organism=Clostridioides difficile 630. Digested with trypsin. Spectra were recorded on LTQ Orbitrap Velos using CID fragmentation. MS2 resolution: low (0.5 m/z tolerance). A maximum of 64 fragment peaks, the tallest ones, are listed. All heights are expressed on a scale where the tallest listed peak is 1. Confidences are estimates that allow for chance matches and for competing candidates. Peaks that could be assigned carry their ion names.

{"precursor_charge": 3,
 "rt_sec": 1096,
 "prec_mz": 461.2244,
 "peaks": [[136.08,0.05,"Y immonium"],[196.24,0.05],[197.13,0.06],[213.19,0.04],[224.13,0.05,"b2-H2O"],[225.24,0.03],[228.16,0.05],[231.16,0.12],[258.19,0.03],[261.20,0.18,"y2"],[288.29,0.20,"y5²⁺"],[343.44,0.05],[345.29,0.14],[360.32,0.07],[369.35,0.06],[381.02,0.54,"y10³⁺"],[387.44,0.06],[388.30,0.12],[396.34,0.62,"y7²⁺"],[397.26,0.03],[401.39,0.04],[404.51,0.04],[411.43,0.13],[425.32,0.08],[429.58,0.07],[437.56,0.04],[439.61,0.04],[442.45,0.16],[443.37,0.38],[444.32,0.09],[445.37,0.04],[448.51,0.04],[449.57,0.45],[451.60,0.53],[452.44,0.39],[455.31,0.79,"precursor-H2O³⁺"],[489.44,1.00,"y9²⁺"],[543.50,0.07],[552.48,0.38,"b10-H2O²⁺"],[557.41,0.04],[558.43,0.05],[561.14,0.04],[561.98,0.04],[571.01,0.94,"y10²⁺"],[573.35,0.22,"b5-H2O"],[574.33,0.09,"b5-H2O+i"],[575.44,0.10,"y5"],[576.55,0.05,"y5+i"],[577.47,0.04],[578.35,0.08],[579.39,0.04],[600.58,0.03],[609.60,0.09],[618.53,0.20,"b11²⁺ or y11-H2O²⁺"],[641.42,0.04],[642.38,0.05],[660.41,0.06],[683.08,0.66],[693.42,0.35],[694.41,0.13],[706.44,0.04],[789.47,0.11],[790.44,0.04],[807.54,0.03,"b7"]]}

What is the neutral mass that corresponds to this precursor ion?
Subtract 1.00728 from the m/z and multiply the result by 3: 1380.651 Da.

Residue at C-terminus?
K, lysine.

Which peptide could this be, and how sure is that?
QLYGESEGKENK
P(correct): 99%

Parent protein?
Glucose-6-phosphate isomerase (pgi, Q180C9), residues 286 to 297.

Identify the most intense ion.
m/z 489.44 is due to y9²⁺, that is, the last 9 residues (GESEGKENK), charge 2+.

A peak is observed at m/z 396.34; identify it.
Ion y7²⁺ is the peak at m/z 396.34: the last 7 residues (SEGKENK), charge 2+.